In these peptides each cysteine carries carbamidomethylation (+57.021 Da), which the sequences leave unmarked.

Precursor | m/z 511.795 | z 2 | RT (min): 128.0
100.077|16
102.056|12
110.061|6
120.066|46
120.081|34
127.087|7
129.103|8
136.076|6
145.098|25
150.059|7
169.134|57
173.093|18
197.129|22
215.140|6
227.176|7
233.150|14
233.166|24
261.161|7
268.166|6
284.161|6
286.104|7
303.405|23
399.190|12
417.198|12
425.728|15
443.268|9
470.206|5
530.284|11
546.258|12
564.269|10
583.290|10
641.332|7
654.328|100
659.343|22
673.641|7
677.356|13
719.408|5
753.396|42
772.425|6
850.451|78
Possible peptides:
#1 FIDTSLLIT (secure)
Formula: C48H79N9O15
Calculated monoisotopic mass: 1021.5696 Da
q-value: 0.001
Precursor neutral mass: 1021.575 Da
Peptide ends: one end was not made by the enzyme
Order not fixed by the main ion series: F1-I2, D3-S5
Interpreted peaks: 102.06: y1-H2O, 120.07: y1, 120.08: immonium F, 215.14: y2-H2O, 233.15: y2, 233.17: a2, 261.16: b2, 417.20: int(IDTS), 546.26: b5-H2O, 564.27: b5, 659.34: b6-H2O, 677.36: b6, 772.43: b7-H2O

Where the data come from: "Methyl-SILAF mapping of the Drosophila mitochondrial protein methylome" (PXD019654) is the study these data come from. The sample was taken from Drosophila melanogaster. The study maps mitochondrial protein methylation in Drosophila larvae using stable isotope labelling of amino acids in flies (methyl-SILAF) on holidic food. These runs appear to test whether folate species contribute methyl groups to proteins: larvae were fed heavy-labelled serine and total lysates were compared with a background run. Peptides were generated by digestion with trypsin. Spectra were acquired by HCD fragmentation.